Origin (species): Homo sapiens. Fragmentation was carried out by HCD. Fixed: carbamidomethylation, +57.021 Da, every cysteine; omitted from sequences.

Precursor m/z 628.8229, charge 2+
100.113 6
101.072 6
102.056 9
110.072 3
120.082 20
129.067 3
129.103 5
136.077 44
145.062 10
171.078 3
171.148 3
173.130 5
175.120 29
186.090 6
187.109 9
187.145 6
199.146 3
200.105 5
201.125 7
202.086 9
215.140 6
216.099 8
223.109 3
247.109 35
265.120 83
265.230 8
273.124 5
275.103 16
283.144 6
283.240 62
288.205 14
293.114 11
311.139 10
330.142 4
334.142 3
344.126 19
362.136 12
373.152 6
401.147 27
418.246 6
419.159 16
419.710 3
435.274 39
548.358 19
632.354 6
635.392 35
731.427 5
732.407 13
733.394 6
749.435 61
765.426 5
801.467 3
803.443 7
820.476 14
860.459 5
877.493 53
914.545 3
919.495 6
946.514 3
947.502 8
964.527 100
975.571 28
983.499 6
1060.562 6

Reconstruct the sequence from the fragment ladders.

A neutral mass of 1255.631 Da follows from the precursor at m/z 628.8229 with charge 2+.

y series, C-terminal residue first, counted from water plus a proton (19.018):
y1 175.120: +156.102 = R
y2 288.205: +113.085 = L/I
y3 435.274: +147.069 = F
y4 548.358: +113.084 = L/I
y5 635.392: +87.034 = S
y6 749.435: +114.043 = N
y7 820.476: +71.041 = A
y8 877.493: +57.017 = G
y9 964.527: +87.034 = S
Whole peptide (MH+) minus the last y ion: 292.11 = a gap that fits E + Y (order open)

Reading, N- to C-terminus: [292.11]SGANSLFLR (unresolved stretches are given as masses). Mass does not tell L from I, so L stands for either.

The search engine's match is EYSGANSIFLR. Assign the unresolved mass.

292.11 Da is EY, whose residues add up to 292.106.
Peptide mass: 1255.620 Da (calculated).

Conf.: 99%
Labelled peaks: 175.120 y1; 288.205 y2; 435.274 y3; 548.358 y4; 635.392 y5; 749.435 y6; 820.476 y7; 877.493 y8; 964.527 y9; 293.114 b2; 418.246 y3-17; 731.427 y6-18; 732.407 y6-17; 803.443 y7-17; 860.459 y8-17; 946.514 y9-18; 947.502 y9-17; 275.103 b2-18; 362.136 b3-18; 419.159 b4-18; 102.056 a1; 265.120 a2; 101.072 int(GA-28); 129.067 int(GA); 145.062 int(SG); 173.130 int(SI-28); 186.090 int(AN); 201.125 int(SI); 216.099 int(SGA); 330.142 int(SGAN); 120.082 immonium F; 136.077 immonium Y